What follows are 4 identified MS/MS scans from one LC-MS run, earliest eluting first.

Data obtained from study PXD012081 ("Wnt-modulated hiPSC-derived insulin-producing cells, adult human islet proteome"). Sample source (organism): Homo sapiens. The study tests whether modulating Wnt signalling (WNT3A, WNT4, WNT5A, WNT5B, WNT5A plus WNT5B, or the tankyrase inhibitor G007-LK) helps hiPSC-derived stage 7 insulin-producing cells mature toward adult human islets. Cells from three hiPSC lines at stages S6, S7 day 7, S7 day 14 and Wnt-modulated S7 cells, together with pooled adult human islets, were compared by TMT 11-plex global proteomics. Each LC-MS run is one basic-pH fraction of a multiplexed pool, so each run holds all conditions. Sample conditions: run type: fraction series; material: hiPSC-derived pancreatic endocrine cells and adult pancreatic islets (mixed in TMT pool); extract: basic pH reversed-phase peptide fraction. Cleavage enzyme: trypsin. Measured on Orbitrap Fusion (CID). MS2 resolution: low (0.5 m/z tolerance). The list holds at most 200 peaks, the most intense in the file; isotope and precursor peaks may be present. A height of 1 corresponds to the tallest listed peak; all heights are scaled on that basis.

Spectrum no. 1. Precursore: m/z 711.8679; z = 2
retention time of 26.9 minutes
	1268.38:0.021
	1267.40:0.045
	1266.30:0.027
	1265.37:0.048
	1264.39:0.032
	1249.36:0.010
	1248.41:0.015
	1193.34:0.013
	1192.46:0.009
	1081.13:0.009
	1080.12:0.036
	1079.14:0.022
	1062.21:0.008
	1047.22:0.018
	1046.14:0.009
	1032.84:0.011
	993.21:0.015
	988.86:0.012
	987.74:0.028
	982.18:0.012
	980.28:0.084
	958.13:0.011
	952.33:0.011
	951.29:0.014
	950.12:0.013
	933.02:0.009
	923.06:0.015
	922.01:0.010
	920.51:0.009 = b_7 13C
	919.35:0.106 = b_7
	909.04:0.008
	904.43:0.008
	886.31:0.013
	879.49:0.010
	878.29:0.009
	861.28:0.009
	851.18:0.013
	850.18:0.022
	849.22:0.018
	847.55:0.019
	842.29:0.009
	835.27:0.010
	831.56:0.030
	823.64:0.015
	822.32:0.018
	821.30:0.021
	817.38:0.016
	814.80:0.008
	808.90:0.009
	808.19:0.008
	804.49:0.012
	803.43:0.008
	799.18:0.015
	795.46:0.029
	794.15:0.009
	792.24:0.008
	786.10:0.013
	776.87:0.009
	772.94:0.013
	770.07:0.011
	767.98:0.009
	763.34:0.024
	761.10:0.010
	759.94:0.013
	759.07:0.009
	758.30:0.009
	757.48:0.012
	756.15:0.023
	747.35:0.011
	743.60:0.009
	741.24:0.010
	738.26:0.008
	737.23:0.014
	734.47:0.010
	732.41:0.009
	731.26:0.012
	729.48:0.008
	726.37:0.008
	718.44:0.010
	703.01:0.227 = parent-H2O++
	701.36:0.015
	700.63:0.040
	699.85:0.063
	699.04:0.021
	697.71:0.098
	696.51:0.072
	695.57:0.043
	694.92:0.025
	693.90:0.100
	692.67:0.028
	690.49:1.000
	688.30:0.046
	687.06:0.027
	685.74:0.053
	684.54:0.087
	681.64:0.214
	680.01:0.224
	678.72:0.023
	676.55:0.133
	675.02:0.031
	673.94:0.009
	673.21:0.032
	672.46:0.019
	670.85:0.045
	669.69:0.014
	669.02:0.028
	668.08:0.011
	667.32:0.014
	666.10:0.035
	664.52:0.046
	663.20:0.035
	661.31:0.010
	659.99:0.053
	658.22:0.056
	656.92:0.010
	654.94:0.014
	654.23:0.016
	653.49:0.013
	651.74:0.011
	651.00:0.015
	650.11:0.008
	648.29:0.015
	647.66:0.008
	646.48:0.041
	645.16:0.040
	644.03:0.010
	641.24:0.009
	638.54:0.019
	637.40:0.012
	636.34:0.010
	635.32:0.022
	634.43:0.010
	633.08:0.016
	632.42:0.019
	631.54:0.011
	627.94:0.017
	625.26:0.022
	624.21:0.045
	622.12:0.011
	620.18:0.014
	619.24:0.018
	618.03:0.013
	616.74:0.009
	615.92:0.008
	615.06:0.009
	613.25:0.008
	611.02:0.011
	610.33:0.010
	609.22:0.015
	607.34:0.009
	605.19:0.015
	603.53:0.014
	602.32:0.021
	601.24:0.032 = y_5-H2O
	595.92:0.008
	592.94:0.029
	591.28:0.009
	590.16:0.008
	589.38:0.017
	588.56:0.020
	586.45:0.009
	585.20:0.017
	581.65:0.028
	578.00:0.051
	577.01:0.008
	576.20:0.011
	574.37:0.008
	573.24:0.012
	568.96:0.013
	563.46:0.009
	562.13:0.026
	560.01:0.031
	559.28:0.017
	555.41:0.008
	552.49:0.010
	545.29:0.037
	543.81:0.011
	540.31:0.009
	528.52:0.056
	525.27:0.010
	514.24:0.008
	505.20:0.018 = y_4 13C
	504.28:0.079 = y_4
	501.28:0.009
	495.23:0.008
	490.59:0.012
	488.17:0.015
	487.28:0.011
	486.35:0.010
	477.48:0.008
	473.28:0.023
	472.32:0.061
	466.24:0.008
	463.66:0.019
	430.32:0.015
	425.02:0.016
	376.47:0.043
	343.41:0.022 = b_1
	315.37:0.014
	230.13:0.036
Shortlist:
* [+229.1629]-LSASSEDISER [0.90]
Elemental formula: C55[13C]4H100N15[15N]O24; Calculated mass: 1421.7201 Da; Intensity explained: 8%; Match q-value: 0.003; Organism: Homo sapiens

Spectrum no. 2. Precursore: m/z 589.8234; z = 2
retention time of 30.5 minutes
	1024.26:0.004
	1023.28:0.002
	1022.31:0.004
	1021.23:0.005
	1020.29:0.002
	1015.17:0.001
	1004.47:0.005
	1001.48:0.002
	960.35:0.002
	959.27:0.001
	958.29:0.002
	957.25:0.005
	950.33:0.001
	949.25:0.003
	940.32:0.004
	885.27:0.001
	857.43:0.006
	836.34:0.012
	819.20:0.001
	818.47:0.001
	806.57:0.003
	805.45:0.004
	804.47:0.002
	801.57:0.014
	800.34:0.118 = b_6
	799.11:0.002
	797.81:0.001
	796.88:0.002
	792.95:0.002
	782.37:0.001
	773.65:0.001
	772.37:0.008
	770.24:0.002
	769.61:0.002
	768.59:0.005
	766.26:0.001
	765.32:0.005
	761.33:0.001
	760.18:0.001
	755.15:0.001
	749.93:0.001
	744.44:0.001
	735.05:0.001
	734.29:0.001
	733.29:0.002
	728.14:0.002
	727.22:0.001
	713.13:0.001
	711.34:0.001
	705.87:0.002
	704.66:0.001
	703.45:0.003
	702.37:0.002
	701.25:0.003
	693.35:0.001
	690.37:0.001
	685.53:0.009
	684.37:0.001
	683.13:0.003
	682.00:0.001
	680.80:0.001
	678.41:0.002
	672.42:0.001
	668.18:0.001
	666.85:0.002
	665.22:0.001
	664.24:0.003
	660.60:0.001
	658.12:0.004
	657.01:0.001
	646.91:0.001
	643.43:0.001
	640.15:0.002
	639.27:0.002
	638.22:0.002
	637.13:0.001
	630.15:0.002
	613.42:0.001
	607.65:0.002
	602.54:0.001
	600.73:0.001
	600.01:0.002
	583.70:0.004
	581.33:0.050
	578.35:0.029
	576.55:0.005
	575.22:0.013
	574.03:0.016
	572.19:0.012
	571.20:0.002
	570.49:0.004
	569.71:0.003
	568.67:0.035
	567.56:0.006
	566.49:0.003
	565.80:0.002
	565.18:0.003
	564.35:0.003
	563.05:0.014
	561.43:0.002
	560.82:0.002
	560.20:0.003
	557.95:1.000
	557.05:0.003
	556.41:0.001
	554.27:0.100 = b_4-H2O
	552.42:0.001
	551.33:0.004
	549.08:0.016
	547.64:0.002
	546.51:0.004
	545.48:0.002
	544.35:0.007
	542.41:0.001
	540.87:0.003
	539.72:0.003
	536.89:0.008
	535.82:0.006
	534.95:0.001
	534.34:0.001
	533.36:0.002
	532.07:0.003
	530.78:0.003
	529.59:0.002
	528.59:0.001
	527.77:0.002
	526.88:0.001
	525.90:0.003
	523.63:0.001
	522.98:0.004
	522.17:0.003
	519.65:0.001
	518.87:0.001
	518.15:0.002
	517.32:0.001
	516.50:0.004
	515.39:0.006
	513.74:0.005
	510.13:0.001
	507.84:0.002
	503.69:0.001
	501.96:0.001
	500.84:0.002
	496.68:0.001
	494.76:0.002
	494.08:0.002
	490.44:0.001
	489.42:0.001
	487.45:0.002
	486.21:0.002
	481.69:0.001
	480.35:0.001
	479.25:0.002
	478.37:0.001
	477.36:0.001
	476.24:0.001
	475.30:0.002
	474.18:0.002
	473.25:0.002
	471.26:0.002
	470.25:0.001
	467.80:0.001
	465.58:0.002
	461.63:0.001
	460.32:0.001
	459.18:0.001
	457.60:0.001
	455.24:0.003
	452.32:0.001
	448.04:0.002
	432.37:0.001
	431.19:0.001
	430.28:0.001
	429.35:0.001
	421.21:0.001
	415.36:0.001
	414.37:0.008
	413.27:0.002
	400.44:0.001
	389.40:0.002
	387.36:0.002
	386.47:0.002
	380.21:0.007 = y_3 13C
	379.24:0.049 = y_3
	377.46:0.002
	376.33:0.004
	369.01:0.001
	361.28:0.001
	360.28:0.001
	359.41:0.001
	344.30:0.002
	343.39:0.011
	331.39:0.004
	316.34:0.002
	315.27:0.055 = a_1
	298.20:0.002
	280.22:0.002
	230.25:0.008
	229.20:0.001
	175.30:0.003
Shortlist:
* [+229.1629]-LATGLDGM[+15.9949]R [0.90]
Elemental formula: C46[13C]4H88N13[15N]O16S; Calculated mass: 1177.6328 Da; Intensity explained: 17%; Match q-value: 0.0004; Organism: Homo sapiens

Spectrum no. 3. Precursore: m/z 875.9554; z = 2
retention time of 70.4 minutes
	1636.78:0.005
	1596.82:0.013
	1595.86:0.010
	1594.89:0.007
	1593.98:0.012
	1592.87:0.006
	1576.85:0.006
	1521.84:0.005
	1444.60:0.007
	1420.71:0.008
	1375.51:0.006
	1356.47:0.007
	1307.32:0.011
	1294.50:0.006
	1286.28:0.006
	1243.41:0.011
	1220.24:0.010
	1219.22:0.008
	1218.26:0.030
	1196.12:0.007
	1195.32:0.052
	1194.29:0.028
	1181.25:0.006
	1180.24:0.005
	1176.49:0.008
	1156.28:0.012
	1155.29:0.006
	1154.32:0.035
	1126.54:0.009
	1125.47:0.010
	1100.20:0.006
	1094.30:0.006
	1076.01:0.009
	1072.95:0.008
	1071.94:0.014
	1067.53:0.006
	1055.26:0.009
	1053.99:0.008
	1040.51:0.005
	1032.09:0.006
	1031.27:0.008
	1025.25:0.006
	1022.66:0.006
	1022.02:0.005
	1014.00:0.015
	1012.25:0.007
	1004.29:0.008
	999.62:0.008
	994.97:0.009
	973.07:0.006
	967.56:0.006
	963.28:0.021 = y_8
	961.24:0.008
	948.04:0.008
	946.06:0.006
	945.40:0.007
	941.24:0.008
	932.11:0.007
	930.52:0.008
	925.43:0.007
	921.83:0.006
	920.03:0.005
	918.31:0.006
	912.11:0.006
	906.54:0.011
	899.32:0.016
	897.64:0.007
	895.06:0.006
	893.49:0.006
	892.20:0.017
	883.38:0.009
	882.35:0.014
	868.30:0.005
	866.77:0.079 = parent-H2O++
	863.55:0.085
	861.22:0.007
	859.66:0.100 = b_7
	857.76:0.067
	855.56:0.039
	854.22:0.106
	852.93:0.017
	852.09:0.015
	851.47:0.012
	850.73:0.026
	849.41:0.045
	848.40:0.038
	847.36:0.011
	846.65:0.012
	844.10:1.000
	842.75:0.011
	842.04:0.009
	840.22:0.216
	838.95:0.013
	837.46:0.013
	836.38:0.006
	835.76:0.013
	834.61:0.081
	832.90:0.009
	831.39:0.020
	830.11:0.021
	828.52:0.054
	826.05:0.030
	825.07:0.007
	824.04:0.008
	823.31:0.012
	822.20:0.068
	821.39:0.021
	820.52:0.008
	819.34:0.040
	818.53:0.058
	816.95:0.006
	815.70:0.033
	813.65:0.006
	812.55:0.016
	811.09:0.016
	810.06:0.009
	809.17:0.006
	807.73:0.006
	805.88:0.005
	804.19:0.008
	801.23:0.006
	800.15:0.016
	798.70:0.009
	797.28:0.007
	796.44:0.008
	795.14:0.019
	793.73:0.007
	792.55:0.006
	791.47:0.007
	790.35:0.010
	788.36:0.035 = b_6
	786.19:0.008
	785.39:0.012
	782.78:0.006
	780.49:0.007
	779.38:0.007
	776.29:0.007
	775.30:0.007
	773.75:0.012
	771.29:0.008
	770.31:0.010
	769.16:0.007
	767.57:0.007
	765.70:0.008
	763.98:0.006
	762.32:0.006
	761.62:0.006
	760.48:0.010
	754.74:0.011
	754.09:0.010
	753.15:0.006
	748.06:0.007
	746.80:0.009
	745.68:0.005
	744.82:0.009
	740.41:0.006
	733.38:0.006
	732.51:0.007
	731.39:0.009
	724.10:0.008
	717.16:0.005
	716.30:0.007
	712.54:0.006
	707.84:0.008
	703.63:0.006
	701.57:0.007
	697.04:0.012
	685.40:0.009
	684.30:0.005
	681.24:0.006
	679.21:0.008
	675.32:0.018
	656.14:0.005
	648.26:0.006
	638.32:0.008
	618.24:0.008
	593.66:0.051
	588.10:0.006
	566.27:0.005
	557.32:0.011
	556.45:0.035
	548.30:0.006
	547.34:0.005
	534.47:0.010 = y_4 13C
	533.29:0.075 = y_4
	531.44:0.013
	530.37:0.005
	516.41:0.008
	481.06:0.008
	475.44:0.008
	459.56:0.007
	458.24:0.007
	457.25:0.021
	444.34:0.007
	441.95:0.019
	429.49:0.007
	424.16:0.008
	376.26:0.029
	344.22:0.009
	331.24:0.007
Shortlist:
* [+229.1629]-TLSGSIAPM[+15.9949]DVC[+57.0215]VR [0.90]
Elemental formula: C70[13C]4H128N19[15N]O24S2; Calculated mass: 1749.8956 Da; Intensity explained: 8%; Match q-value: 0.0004; Organism: Homo sapiens

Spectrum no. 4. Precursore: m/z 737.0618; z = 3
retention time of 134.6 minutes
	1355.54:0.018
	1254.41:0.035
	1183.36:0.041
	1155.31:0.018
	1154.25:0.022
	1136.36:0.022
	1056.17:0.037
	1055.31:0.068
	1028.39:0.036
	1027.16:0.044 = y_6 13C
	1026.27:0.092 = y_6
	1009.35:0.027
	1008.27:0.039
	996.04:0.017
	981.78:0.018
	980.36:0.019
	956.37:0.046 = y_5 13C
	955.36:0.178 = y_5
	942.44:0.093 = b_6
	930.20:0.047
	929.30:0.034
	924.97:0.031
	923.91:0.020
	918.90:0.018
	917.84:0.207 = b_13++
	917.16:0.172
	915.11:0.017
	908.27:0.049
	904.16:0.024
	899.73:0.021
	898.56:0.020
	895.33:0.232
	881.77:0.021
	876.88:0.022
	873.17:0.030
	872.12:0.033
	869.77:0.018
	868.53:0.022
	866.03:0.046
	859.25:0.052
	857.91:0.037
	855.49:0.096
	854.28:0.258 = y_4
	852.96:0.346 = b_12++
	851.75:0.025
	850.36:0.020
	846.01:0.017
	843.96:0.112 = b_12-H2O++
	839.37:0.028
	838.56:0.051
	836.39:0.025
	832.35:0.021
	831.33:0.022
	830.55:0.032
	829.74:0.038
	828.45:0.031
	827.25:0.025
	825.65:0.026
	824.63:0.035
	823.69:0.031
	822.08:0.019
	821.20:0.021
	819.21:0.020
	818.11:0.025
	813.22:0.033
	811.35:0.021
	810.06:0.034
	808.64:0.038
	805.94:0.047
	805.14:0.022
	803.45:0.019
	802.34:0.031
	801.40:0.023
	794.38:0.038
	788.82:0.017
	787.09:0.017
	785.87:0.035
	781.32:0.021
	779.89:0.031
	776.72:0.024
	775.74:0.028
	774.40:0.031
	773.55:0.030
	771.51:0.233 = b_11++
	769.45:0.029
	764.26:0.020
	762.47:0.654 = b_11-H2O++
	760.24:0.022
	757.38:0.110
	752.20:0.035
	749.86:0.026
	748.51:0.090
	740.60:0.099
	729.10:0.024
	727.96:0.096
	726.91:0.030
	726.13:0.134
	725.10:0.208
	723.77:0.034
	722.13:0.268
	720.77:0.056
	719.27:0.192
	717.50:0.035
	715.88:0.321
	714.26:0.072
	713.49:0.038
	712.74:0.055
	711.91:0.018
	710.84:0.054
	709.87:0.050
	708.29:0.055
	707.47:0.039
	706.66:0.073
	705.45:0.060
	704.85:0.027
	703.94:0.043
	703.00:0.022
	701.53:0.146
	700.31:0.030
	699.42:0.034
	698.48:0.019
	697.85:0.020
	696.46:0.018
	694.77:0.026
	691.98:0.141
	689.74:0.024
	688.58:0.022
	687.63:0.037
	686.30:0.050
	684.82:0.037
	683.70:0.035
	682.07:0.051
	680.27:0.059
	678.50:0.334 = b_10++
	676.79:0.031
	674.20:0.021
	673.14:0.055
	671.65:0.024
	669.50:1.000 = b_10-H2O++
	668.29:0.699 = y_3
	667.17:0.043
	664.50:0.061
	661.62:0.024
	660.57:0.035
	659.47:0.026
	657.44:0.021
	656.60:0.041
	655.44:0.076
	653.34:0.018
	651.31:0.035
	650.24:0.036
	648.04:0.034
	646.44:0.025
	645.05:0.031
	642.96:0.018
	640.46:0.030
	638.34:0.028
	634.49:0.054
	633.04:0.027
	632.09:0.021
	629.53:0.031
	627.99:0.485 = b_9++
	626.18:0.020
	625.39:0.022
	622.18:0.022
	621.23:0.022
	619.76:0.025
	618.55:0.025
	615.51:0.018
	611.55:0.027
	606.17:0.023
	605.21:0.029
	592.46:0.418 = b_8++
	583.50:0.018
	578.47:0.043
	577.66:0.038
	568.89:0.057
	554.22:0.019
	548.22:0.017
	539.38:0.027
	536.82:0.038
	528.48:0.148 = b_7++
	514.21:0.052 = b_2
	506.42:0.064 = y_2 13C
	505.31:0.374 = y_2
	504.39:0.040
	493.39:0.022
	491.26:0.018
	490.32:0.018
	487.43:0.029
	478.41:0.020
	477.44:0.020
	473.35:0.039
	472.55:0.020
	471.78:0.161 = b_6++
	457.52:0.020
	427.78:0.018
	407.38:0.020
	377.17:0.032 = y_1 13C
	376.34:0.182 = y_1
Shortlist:
* [+229.1629]-HFGELEIQATWYEK[+229.1629] [0.99]
Elemental formula: C98[13C]8H155N21[15N]2O28; Calculated mass: 2208.1621 Da; Intensity explained: 46%; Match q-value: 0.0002; Organism: Homo sapiens